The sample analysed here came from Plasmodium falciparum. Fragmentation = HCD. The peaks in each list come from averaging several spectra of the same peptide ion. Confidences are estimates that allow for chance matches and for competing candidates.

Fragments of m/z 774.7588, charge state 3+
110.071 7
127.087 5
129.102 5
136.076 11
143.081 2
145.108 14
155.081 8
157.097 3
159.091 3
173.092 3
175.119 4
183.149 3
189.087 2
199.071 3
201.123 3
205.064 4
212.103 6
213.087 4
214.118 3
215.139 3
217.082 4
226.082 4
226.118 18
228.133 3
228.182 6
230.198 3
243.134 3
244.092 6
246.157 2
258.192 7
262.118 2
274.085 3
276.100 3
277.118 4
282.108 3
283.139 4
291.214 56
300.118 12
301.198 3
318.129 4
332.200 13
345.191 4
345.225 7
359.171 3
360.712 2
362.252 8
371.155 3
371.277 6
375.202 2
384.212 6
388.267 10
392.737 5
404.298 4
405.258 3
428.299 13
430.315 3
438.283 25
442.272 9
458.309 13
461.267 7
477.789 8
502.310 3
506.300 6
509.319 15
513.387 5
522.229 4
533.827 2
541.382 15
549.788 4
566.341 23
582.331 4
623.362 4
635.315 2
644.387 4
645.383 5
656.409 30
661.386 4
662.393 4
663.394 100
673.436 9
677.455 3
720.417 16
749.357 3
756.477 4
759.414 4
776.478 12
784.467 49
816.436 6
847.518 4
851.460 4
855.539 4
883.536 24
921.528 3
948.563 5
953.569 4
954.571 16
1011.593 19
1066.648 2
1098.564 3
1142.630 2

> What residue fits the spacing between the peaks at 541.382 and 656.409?
Gap: 115.027 | Match: aspartate (D) | Residue mass: 115.027

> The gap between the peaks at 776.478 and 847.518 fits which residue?
With a residue mass of 71.037, alanine (A) matches the gap of 71.040.

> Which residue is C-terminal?
Lysine, symbol K.

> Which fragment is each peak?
{"internal PG-CO": 127.087, "intact tag": 145.108, "internal PG": 155.081, "internal TA": 173.092, "internal SE-CO": 189.087, "internal SE-H2O": 199.071, "internal GM[+15.9949]": 205.064, "internal SE": 217.082, "internal PGA": 226.118, "internal QV": 228.133, "a(1)+": 230.198, "internal DQ": 244.092, "b(1)+": 258.192, "internal AGM[+15.9949]": 276.100, "y(1)+": 291.214, "internal SET-H2O": 300.118, "internal SET": 318.129, "y(5)++": 332.200, "b(2)+": 371.277, "b(3)+": 428.299, "y(2)+": 438.283, "y(3)+": 509.319, "a(4)+": 513.387, "b(4)+": 541.382, "y(4)+": 566.341, "b(5)+": 656.409, "y(5)+": 663.394, "a(6)+": 756.477, "y(6)+": 776.478, "b(6)+": 784.467, "y(7)+": 847.518, "a(7)+": 855.539, "b(7)+": 883.536, "y(8)+": 948.563, "b(8)+": 954.571, "b(9)+": 1011.593}

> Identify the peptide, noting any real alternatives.
[+144.1021]-IIGLDQVAGM[+15.9949]SETALPGAFK[+144.1021] [0.99]

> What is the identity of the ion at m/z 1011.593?
The signal at m/z 1011.593 is annotated b(9)+: the first 9 residues (IIGLDQVAG), charge 1+.

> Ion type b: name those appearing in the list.
b1, b2, b3, b4, b5, b6, b7, b8 and b9.

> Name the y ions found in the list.
y1, y2, y3, y4, y5, y6, y7 and y8.